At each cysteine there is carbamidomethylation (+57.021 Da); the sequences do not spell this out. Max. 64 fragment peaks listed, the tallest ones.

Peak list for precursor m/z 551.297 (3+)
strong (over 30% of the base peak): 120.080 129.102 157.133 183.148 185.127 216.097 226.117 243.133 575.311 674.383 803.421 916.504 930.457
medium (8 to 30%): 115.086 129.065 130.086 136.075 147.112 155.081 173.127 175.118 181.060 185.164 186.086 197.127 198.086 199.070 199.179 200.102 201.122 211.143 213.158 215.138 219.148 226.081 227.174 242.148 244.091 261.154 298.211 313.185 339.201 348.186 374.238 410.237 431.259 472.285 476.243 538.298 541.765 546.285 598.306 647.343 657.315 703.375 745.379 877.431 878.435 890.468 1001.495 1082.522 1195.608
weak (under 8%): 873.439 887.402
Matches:
- ALGAPQIAGGAAQDGGGIK (99%)
Modifications: none | Formula: C70H118N22O24 | Monoisotopic mass: 1650.8689 Da | Explained intensity: 40% | Bond coverage: 13 of 18 | Species: Sparus aurata | Precursor neutral mass: 1650.869 Da
Matched peaks: 129.102 [y1-H2O]; 130.086 [y1-NH3]; 147.112 [y1]; 157.133 [a2]; 185.127 [b2]; 186.086 [AGG internal]; 200.102 [GAA internal]; 226.117 [GAP internal]; 242.148 [b3]; 313.185 [b4]; 339.201 [PQI internal]; 374.238 [y4]; 410.237 [b5]; 431.259 [y5]; 538.298 [b6]; 546.285 [y6]; 657.315 [y7-NH3]; 745.379 [y8]; 873.439 [y10]; 890.468 [b11-NH3]; 930.457 [y11]; 1001.495 [y12]
Likely co-fragmented peptide: ALLEVVQSGGK (2+, m/z 550.82): 261.154 [y3]; 298.211 [b3]; 348.186 [y4]; 476.243 [y5]; 575.311 [y6]; 674.383 [y7]; 803.421 [y8]; 916.504 [y9]

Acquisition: The sample comes from Sparus aurata. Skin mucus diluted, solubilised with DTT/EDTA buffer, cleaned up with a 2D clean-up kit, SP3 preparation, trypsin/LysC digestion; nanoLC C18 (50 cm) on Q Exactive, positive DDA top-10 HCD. Protease used: trypsin. Run on Q Exactive.